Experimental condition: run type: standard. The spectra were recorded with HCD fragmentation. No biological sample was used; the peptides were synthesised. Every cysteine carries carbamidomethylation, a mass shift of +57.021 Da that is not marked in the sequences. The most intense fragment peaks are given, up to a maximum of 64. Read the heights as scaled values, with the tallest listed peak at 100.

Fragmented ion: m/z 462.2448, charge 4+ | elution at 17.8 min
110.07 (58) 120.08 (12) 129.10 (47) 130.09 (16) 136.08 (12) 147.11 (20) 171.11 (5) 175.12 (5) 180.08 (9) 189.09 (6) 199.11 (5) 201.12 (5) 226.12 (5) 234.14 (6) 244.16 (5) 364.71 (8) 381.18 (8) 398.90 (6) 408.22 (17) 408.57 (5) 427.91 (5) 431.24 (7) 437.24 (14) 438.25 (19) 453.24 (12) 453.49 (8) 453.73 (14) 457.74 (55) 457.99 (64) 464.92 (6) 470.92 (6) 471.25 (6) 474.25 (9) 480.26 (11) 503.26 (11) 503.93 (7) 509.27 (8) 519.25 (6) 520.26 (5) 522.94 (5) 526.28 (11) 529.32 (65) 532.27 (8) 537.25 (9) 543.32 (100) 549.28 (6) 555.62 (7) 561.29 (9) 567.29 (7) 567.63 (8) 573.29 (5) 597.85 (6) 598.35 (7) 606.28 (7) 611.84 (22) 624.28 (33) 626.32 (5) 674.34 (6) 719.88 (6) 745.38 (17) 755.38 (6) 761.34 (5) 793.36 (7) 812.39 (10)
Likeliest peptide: TRSINRFPLHSESSSK - 0.99
Modifications: none; Molecular formula: C78H128N26O26; Precursor mass error: +0.4 ppm; Backbone bonds with an ion: 9 of 15; Stretches of unproven order: T1-R6, P8-L9
Fragment matches:
y1 +K	147.11
y2 +S	234.14
y5 +ESS	537.25
y6 +S	624.28
y7 +H	761.34
y7(2+)	381.18
b6(2+)	364.71
b7(2+) +F	438.25
b9(2+) +PL	543.32
b10(2+) +H	611.84
b11(3+) +S	437.24
b12(2+) +E	719.88
b12(3+)	480.26
b13(3+) +S	509.27
b15(3+) +SS	567.29
y1-H2O	129.10
y1-NH3	130.09
y6-H2O	606.28
precursor-H2O(4+)	457.74
internal-SI	201.12
immonium H	110.07
immonium F	120.08
precursor-H2O(4+) iso1	457.99
b15(3+) iso1	567.63